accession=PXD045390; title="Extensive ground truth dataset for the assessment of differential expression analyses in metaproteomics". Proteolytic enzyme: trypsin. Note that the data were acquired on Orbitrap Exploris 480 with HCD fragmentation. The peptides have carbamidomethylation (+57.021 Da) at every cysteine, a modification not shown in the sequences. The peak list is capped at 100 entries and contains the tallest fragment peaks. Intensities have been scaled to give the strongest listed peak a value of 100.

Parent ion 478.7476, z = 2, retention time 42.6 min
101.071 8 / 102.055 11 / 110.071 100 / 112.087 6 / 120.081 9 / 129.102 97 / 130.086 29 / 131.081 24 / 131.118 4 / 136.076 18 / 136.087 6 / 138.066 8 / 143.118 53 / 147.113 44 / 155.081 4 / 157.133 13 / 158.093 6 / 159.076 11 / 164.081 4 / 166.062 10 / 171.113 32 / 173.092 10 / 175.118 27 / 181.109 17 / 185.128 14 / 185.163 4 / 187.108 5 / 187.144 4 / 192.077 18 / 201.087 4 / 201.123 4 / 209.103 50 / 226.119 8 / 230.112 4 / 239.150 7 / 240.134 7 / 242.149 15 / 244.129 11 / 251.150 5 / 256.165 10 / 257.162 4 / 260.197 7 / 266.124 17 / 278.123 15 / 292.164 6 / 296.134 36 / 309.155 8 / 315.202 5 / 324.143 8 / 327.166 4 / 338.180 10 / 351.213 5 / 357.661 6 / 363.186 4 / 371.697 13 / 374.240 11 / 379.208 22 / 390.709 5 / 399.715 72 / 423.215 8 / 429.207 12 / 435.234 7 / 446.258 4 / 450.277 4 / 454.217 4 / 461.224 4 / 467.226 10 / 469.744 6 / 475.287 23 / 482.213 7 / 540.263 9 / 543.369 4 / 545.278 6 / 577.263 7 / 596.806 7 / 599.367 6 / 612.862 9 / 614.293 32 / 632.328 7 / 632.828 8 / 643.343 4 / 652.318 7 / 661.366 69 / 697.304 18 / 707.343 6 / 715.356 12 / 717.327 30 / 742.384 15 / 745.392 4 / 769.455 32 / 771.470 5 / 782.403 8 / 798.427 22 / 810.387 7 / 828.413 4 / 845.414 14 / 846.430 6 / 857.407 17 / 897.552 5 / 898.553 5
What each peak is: 147.113 is y1 +K, 260.197 is y2 +L, 374.240 is y4 +GG, 475.287 is y5 +T, 661.366 is y6 +W, 798.427 is y7 +H, 399.715 is y7^2+, 435.234 is y8^2+ +A, 159.076 is b2 +SA, 296.134 is b3 +H, 482.213 is b4 +W, 697.304 is b7 +TGG, 810.387 is b8 +L, 129.102 is y1-H2O, 130.086 is y1-NH3, 390.709 is y7-H2O^2+, 278.123 is b3-H2O, 131.081 is a2, 454.217 is a4, 469.744 is prec-H2O^2+, 110.071 is imm(H)
Candidate: SAHWTGGLK, 0.99
Mass error: -7.2 ppm | Explained intensity: 42% | Bonds covered: 7 of 8 | Observed mass: 955.481 Da